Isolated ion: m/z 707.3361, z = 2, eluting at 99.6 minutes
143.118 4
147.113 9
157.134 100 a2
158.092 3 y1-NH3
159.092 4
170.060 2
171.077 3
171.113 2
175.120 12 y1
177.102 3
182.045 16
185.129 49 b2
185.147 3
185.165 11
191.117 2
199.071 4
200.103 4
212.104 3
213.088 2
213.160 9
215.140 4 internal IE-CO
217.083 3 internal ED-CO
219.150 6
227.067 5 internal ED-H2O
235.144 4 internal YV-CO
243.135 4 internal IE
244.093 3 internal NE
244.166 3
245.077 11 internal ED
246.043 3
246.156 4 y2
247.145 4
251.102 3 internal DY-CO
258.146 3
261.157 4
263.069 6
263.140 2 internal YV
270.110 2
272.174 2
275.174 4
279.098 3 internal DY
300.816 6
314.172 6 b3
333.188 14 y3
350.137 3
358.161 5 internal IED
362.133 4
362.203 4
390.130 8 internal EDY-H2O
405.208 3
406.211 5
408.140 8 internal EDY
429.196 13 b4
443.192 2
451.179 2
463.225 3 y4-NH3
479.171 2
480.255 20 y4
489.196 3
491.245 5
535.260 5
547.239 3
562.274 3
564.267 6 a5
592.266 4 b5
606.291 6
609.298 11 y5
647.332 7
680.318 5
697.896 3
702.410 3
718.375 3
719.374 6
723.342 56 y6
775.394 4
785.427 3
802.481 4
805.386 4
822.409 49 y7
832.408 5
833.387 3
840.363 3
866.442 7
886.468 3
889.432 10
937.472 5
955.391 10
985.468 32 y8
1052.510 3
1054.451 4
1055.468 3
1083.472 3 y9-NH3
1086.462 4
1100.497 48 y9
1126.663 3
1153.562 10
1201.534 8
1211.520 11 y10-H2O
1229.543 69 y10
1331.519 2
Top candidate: AIEDYVNEFSAR, confident
Modified residues: none
Monoisotopic mass: 1412.6572 Da
Precursor error: +0.3 ppm
Matched intensity: 66%
Bond coverage: 10 of 11
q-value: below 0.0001
Source protein: Complement component C9 (C9, Q62930)
Residues: 506-517
Organism: Rattus norvegicus
Observed mass: 1412.658 Da
Order not fixed by the main ion series: A1-I2
Probably mixed in: DM[Oxidation]TDAFLAEMQK (2+), giving y1 = 147.113, b2 = 263.069, y3 = 406.211, y5 = 606.291, y6 = 719.374, y7 = 866.442, y9 = 1052.510, y10 = 1153.562

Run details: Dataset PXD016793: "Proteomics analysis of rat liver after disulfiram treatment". Taxonomy: Rattus norvegicus. Liver homogenized in sodium deoxycholate buffer, reduced/alkylated (TCEP, chloroacetamide), trypsin digested, SDB-RPS StageTip cleanup; nanoLC C18 120 min gradient, Q Exactive HF-X DDA top20 HCD positive mode; MaxQuant LFQ. Sample details: strain: Sprague-Dawley; material: liver; treatment: none (standard diet alone); dose: 0 mg/kg body weight; medium: standard diet; time: 12 weeks. The peptides come from proteins digested with trypsin. Fragmentation technique: HCD.